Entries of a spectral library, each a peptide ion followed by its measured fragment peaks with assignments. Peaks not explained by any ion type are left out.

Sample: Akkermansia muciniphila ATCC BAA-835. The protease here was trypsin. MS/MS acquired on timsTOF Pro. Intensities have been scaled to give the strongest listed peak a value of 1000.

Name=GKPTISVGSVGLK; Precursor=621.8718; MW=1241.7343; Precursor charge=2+
    1242.737 ... 1000 prec
    746.441 ... 185 y8
    859.525 ... 146 y9
    560.338 ... 88 y6
    960.568 ... 73 y10
    1057.624 ... 67 y11
    659.405 ... 54 y7
    503.314 ... 32 y5
    497.308 ... 31 b5
    593.362 ... 30 y12²⁺
//
Posterior probability: 99%

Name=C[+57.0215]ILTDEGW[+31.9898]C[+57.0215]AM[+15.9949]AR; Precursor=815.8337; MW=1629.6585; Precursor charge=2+
    1630.660 ... 1000 prec
    1357.542 ... 242 y11
    246.126 ... 208 a2
    387.205 ... 164 b3
    899.342 ... 122 y7
    488.249 ... 121 b4
    274.123 ... 76 b2
    1244.474 ... 63 y10
    603.277 ... 57 b5
    1143.413 ... 45 y9
    464.224 ... 39 y4
    842.327 ... 32 y6
    1028.397 ... 27 y8
    459.206 ... 26 internal LTDE
    771.329 ... 26 b7-H2O
    624.260 ... 25 y5
//
Posterior probability: 90%